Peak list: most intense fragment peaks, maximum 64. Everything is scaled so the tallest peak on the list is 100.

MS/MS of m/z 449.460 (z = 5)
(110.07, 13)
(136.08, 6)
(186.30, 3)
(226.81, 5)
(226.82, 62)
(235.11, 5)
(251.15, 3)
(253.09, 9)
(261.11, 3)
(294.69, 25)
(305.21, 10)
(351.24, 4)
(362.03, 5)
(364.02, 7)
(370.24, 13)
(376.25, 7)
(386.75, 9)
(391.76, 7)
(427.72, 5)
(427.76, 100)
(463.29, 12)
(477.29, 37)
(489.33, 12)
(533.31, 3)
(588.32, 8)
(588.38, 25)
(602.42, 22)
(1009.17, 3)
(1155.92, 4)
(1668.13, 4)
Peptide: (+304.21)-ALIHDVPEEYAIHK(+304.21) [0.99]
Modified residues: a TMTpro tag on the N-terminus and a TMTpro tag on K14; Matched intensity: 72%; Bonds covered: 9 of 13; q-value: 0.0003
Interpreted peaks:
(110.07, 13) (imm(H))
(136.08, 6) (imm(Y))
(186.30, 3) (none)
(226.81, 5) (none)
(226.82, 62) (none)
(235.11, 5) (internal YA)
(251.15, 3) (internal IH)
(253.09, 9) (internal HD)
(261.11, 3) (none)
(294.69, 25) (y2++)
(305.21, 10) (tag ion)
(351.24, 4) (y3++)
(362.03, 5) (none)
(364.02, 7) (none)
(370.24, 13) (b4++)
(376.25, 7) (b1+)
(386.75, 9) (y4++)
(391.76, 7) (none)
(427.72, 5) (none)
(427.76, 100) (b5++)
(463.29, 12) (none)
(477.29, 37) (b6++)
(489.33, 12) (b2+)
(533.31, 3) (none)
(588.32, 8) (y7-H2O++)
(588.38, 25) (y2+)
(602.42, 22) (b3+)
(1009.17, 3) (none)
(1155.92, 4) (none)
(1668.13, 4) (none)

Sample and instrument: Digestion of the proteins employed trypsin. The experiment used Orbitrap Fusion Lumos as its mass spectrometer.